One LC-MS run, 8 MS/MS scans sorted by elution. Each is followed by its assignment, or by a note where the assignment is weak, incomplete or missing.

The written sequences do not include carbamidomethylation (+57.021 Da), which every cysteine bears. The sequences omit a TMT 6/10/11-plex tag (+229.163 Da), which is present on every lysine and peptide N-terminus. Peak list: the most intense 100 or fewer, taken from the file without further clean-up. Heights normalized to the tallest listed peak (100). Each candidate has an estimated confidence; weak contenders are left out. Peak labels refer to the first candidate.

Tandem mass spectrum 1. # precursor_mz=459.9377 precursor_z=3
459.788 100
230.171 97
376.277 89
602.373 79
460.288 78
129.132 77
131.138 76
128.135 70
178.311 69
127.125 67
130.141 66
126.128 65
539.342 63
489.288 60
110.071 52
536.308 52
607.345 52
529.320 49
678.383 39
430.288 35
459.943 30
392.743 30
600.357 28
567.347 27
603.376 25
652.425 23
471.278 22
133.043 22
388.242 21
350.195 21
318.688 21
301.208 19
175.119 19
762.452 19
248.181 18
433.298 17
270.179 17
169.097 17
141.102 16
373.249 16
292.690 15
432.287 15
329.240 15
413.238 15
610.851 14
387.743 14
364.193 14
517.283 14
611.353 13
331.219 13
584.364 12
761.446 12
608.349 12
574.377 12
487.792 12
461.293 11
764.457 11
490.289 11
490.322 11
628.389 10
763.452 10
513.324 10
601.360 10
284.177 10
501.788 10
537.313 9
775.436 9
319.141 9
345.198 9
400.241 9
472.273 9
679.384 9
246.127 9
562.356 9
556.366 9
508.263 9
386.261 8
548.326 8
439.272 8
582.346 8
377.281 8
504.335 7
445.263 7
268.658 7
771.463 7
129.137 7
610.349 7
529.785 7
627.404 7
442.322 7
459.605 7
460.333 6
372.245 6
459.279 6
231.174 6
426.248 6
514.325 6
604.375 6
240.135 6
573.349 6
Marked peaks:
126.128,tag reporter
127.125,tag reporter
128.135,tag reporter
129.132,tag reporter
129.137,tag reporter
130.141,tag reporter
131.138,tag reporter
133.043,imm. C(cam)
230.171,tag ion
231.174,tag ion isotope
240.135,internal PAA
268.658,y2++
301.208,b1
376.277,y1
377.281,y1 isotope
388.242,b2
459.605,parent+++
459.943,parent+++ isotope
471.278,b3-H2O
489.288,b3
490.289,b3 isotope
536.308,y2
537.313,y2 isotope
574.377,a4
584.364,b4-H2O
602.373,b4
603.376,b4 isotope
604.375,b4 2nd isotope
607.345,y3
608.349,y3 isotope
678.383,y4
679.384,y4 isotope
775.436,y5
Putative peptide: ASTLPAACK isolated at M+1
Conf.: 99%

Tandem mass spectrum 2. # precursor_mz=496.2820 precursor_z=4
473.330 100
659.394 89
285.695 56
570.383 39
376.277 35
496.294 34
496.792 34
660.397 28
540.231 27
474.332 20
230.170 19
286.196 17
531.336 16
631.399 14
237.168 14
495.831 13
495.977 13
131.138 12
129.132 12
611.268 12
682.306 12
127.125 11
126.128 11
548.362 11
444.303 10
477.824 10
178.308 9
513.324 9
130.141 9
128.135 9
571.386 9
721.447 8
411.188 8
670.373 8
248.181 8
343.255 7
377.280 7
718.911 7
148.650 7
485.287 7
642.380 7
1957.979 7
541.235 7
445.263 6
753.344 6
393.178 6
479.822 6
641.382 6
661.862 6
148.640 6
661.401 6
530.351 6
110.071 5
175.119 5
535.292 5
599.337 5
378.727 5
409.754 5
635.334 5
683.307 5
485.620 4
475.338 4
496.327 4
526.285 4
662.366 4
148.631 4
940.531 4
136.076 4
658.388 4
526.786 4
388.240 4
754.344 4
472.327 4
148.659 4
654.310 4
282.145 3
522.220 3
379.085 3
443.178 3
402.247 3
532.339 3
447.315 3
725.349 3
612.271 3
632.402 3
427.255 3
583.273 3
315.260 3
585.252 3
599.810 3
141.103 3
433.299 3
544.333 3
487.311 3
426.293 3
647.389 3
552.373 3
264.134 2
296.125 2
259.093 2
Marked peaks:
126.128,tag reporter
127.125,tag reporter
128.135,tag reporter
129.132,tag reporter
130.141,tag reporter
131.138,tag reporter
230.170,tag ion
237.168,y2++
259.093,internal EE
264.134,internal PPS-H2O
282.145,internal PPS
285.695,y3++
286.196,y3++ isotope
315.260,a1
343.255,b1
376.277,y1
377.280,y1 isotope
411.188,internal PPSE
426.293,b2-H2O
443.178,internal PSEE
444.303,b2
473.330,y2
474.332,y2 isotope
475.338,y2 2nd isotope
513.324,b3-H2O
531.336,b3
532.339,b3 isotope
540.231,internal PPSEE
541.235,internal PPSEE isotope
552.373,y3-H2O
570.383,y3
571.386,y3 isotope
585.252,internal PSEEAA
611.268,internal PPSEEA
612.271,internal PPSEEA isotope
631.399,a4
632.402,a4 isotope
641.382,b4-H2O
642.380,b4-H2O isotope
659.394,b4
660.397,b4 isotope
661.401,b4 2nd isotope
661.862,y11++
662.366,y11++ isotope
940.531,b7
Putative peptide: LTSQPPSEEAAAPPK isolated at M+1
Conf.: 99%

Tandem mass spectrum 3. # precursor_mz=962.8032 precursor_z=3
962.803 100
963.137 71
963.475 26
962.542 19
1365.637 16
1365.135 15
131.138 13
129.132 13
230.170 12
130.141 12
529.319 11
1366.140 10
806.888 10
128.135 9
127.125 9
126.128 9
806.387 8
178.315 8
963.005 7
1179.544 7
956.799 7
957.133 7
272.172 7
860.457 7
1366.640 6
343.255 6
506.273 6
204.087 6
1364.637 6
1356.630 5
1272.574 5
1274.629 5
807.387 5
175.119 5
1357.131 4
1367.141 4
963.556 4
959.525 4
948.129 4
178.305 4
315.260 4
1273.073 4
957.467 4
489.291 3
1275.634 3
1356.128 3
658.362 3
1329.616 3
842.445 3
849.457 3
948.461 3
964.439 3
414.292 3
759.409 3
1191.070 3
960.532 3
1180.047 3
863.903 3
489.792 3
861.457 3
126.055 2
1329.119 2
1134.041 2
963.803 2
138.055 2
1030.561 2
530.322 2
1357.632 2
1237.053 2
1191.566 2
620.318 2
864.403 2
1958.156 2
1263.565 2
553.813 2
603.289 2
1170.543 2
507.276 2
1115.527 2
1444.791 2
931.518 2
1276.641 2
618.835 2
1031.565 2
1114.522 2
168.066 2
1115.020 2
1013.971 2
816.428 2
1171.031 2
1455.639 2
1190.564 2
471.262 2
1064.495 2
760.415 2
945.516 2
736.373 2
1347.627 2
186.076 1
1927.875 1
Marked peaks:
126.128,tag reporter
127.125,tag reporter
128.135,tag reporter
129.132,tag reporter
130.141,tag reporter
131.138,tag reporter
175.119,y1
230.170,tag ion
315.260,a1
343.255,b1
414.292,b2
489.291,y6++
489.792,y6++ isotope
506.273,y4
507.276,y4 isotope
529.319,b3
530.322,b3 isotope
553.813,y7++
603.289,y5-NH3
620.318,y5
658.362,b4
759.409,b5
760.415,b5 isotope
806.387,y11++
806.888,y11++ isotope
807.387,y11++ 2nd isotope
842.445,b6-H2O
860.457,b6
861.457,b6 isotope
863.903,y12++
864.403,y12++ isotope
956.799,parent-NH3+++
957.133,parent-NH3+++ isotope
957.467,parent-NH3+++ 2nd isotope
959.525,b7
960.532,b7 isotope
1030.561,b8
1031.565,b8 isotope
1114.522,y17++
1115.020,y17++ isotope
1115.527,y17++ 2nd isotope
1190.564,b17++
1191.070,b17++ isotope
1191.566,b17++ 2nd isotope
1263.565,y20-NH3++
1274.629,b10
1275.634,b10 isotope
1276.641,b10 2nd isotope
1347.627,b20-NH3++
Putative peptide: LADETTVAEDCSEEEKNPSFR isolated at M+1
Conf.: 99%

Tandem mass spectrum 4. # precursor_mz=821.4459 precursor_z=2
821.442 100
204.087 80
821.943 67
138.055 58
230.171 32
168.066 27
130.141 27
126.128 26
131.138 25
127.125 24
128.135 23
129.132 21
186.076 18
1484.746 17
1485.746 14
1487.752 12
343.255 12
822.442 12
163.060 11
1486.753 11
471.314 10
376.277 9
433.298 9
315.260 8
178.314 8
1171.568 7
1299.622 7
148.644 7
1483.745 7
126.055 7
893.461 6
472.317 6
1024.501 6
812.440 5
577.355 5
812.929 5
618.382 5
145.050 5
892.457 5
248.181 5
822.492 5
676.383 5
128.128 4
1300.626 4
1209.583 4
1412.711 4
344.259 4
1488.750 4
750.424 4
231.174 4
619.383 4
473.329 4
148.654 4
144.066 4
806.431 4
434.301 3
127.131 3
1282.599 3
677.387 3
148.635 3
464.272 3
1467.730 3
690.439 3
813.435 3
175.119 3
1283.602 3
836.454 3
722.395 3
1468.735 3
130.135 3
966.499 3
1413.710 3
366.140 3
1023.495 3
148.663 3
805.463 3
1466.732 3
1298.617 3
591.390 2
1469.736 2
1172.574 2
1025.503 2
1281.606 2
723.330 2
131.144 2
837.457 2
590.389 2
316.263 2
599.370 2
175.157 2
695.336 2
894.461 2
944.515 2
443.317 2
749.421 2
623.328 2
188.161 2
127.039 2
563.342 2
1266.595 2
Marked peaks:
126.128,tag reporter
127.125,tag reporter
127.131,tag reporter
128.128,tag reporter
128.135,tag reporter
129.132,tag reporter
130.135,tag reporter
130.141,tag reporter
131.138,tag reporter
131.144,tag reporter
230.171,tag ion
231.174,tag ion isotope
315.260,a1
316.263,a1 isotope
343.255,b1
344.259,b1 isotope
376.277,y1
433.298,y2
434.301,y2 isotope
443.317,a2
471.314,b2
472.317,b2 isotope
590.389,a3
591.390,a3 isotope
618.382,b3
619.383,b3 isotope
676.383,y4
677.387,y4 isotope
749.421,b4
750.424,b4 isotope
836.454,b5
837.457,b5 isotope
892.457,y6
893.461,y6 isotope
894.461,y6 2nd isotope
1023.495,y7
1024.501,y7 isotope
1025.503,y7 2nd isotope
1281.606,y9-NH3
1282.599,y9-NH3 isotope
1283.602,y9-NH3 2nd isotope
1298.617,y9
1299.622,y9 isotope
1300.626,y9 2nd isotope
Putative peptide: IQFMSENEGK isolated at M+1
Conf.: 99%

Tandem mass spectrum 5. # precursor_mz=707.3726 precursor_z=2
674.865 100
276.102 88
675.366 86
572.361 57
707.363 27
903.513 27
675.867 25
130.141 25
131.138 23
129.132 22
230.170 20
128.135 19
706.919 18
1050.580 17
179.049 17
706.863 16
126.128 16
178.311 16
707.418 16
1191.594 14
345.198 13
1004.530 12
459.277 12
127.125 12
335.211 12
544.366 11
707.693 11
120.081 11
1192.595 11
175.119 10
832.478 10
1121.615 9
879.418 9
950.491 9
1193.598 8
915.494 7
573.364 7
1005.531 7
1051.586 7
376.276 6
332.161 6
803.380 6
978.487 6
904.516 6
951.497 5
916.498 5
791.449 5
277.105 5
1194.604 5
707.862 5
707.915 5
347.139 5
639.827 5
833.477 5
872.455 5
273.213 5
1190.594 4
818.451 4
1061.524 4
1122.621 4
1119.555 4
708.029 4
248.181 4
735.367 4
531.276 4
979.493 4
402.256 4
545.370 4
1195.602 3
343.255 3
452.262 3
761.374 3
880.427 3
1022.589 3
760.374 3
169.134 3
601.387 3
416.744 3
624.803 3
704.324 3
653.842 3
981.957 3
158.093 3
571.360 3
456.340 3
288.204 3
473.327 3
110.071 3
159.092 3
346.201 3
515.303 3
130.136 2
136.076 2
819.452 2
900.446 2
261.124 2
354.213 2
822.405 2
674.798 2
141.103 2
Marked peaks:
120.081,imm. F
126.128,tag reporter
127.125,tag reporter
128.135,tag reporter
129.132,tag reporter
130.136,tag reporter
130.141,tag reporter
131.138,tag reporter
158.093,y1-NH3
159.092,imm. W
175.119,y1
230.170,tag ion
288.204,y2
345.198,b1
346.201,b1 isotope
531.276,b2
674.865,parent-CH4SO++
675.366,parent-CH4SO++ isotope
675.867,parent-CH4SO++ 2nd isotope
706.863,parent++
707.363,parent++ isotope
707.862,parent++ 2nd isotope
735.367,b4
818.451,y8-CH4SO
819.452,y8-CH4SO isotope
822.405,b5
879.418,b6
880.427,b6 isotope
950.491,a7
951.497,a7 isotope
978.487,b7
979.493,b7 isotope
1004.530,y9-CH4SO
1005.531,y9-CH4SO isotope
1061.524,b8-CH4SO
Putative peptide: DWGFSGVM[Oxidation]LR isolated at M+1
Conf.: 85%
Next best: anything else, 15%

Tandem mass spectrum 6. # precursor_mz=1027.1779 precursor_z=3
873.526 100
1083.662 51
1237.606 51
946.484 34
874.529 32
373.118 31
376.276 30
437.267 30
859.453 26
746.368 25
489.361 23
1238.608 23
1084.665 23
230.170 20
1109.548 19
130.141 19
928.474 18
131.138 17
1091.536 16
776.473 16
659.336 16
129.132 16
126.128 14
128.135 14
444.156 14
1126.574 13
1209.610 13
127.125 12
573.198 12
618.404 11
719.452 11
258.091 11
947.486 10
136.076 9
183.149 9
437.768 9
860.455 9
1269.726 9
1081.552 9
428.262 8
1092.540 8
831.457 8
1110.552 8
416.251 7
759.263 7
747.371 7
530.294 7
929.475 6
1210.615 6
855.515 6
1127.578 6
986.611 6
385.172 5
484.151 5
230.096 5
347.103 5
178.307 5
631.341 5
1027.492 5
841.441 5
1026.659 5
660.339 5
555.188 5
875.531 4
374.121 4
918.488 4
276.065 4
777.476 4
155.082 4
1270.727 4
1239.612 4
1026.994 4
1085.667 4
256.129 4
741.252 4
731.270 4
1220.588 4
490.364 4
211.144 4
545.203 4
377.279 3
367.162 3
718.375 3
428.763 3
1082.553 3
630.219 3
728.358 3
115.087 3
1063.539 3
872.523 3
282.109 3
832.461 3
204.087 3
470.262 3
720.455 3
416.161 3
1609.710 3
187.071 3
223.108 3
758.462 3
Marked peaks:
126.128,tag reporter
127.125,tag reporter
128.135,tag reporter
129.132,tag reporter
130.141,tag reporter
131.138,tag reporter
136.076,imm. Y
155.082,internal PG
183.149,internal PL-CO
187.071,internal DA
211.144,internal PL
230.096,internal PC-CO
230.170,tag ion
256.129,internal PGT
258.091,internal PC
276.065,internal CD
347.103,internal CDA
373.118,internal PCD
374.121,internal PCD isotope
376.276,y1
377.279,y1 isotope
385.172,internal PGTE
416.251,b1
428.262,y6-H2O++
428.763,y6-H2O++ isotope
437.267,y6++
437.768,y6++ isotope
444.156,internal PCDA
489.361,y2
490.364,y2 isotope
530.294,b2
573.198,internal PCDAE
618.404,y3
630.219,internal PCDAEG
631.341,a3
659.336,b3
660.339,b3 isotope
718.375,a4
719.452,y4
720.455,y4 isotope
728.358,b4-H2O
746.368,b4
747.371,b4 isotope
758.462,y5-H2O
776.473,y5
777.476,y5 isotope
831.457,a5
832.461,a5 isotope
841.441,b5-H2O
855.515,y6-H2O
859.453,b5
860.455,b5 isotope
873.526,y6
874.529,y6 isotope
875.531,y6 2nd isotope
918.488,a6
928.474,b6-H2O
929.475,b6-H2O isotope
946.484,b6
947.486,b6 isotope
986.611,y7
1081.552,a7
1082.553,a7 isotope
1083.662,y8
1084.665,y8 isotope
1085.667,y8 2nd isotope
1091.536,b7-H2O
1092.540,b7-H2O isotope
1109.548,b7
1110.552,b7 isotope
1209.610,a8
1210.615,a8 isotope
1220.588,b8-NH3
1237.606,b8
1238.608,b8 isotope
1239.612,b8 2nd isotope
1269.726,y10
1270.727,y10 isotope
1609.710,b11
Putative peptide: WNESLSYQPCDAEGEPLPGTELK isolated at M+1
Conf.: 99%

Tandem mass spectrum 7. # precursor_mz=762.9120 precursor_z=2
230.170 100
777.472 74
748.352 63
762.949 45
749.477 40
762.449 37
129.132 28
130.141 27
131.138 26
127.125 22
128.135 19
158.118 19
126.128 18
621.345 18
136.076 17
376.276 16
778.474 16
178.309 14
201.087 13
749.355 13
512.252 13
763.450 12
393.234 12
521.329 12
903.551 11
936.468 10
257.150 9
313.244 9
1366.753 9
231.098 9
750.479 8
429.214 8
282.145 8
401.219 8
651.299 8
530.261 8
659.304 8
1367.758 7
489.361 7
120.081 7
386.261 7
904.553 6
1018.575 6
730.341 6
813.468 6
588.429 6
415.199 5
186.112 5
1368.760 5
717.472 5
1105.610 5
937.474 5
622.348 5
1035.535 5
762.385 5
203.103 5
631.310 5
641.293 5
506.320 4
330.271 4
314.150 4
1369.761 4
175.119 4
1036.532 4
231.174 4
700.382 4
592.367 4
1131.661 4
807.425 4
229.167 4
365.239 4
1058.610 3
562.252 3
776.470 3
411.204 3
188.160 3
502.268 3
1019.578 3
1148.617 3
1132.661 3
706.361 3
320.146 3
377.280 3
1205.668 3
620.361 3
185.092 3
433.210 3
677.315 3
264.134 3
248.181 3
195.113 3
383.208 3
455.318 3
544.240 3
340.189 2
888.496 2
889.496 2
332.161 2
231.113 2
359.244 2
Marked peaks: no ion series assigned
Putative peptide: none found

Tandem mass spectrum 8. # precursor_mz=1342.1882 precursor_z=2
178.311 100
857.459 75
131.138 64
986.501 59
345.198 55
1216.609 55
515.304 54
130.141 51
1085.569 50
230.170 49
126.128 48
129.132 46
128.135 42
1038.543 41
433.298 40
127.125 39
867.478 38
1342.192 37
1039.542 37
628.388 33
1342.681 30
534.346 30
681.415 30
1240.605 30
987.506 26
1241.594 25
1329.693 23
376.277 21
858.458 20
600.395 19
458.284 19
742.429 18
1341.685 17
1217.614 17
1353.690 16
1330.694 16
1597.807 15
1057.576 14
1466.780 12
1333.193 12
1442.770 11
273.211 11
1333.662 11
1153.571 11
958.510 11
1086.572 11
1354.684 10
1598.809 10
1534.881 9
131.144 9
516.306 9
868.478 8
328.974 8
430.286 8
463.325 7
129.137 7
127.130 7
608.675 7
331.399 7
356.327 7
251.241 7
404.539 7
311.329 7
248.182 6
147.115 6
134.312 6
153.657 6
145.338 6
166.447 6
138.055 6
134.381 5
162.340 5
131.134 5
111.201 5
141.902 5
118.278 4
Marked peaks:
126.128,tag reporter
127.125,tag reporter
127.130,tag reporter
128.135,tag reporter
129.132,tag reporter
129.137,tag reporter
130.141,tag reporter
131.134,tag reporter
131.138,tag reporter
131.144,tag reporter
230.170,tag ion
345.198,b1
376.277,y1
430.286,a2
433.298,y2
458.284,b2
515.304,b3
516.306,b3 isotope
534.346,y3
600.395,a4
628.388,b4
681.415,y4
742.429,b5
857.459,b6
858.458,b6 isotope
867.478,y6
868.478,y6 isotope
958.510,a7
986.501,b7
987.506,b7 isotope
1038.543,y8
1039.542,y8 isotope
1057.576,a8
1085.569,b8
1086.572,b8 isotope
1153.571,y9
1216.609,b9
1217.614,b9 isotope
1240.605,y10
1329.693,b10
1330.694,b10 isotope
1341.685,parent++
1342.192,parent++ isotope
1353.690,y11
1354.684,y11 isotope
1442.770,b11
1466.780,y12
1597.807,y13
1598.809,y13 isotope
Putative peptide: DLGINDEVMLLSDGNGEFTGK isolated at M+1
Conf.: 99%

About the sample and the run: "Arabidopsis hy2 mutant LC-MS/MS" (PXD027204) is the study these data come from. The sample material stems from Arabidopsis thaliana. Experimental condition: strain: Col-4; material: seedlings; genotype: wild type; medium: half-strength Murashige and Skoog, 1% sucrose, agar; fraction: 5. Enzyme: trypsin. MS instrument: Orbitrap Fusion Lumos | fragmentation: HCD.